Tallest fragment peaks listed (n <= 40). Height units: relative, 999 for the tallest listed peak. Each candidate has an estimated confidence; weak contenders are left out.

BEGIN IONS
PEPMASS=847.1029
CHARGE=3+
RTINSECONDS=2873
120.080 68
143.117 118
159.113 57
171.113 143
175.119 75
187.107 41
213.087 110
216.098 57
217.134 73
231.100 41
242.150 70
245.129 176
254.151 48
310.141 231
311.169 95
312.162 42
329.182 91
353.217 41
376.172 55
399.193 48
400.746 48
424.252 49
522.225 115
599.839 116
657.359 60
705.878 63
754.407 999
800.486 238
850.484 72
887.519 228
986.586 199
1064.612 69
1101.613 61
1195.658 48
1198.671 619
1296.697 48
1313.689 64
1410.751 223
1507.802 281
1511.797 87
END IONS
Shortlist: {"AVASLNTPFMPPDPDVSPMK[+57.0215]VIR": "moderate"}
Observed mass: 2538.287 Da
Assignments:
120.080  F immonium
143.117  a2
159.113  int VS-CO
171.113  b2
175.119  y1
187.107  int VS
213.087  int PD
216.098  int NT
217.134  int PF-CO
242.150  b3
245.129  int PF
310.141  int PPD
311.169  b4-H2O
329.182  b4
376.172  int PFM
400.746  y6++
424.252  b5-H2O
522.225  int PPDPD
599.839  y10++
657.359  b7
705.878  y12++
754.407  b8
800.486  y6
887.519  y7
986.586  y8
1101.613  y9
1198.671  y10
1313.689  y11
1410.751  y12
1507.802  y13

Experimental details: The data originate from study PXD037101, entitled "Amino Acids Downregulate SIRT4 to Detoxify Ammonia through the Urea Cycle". Material from Mus musculus was analysed. The study asks how amino acids regulate ammonia removal and shows that SIRT4 removes lysine carbamylation from ornithine transcarbamylase (OTC K307) to inactivate it. These two runs are carbamyl-lysine-enriched peptide analyses of mouse liver, used to screen for carbamylated proteins. The sample: material: liver; extract: carbamyl-lysine peptide immunoenrichment. The peptides come from proteins digested with trypsin. Which instrument and fragmentation? Orbitrap Fusion Lumos and HCD.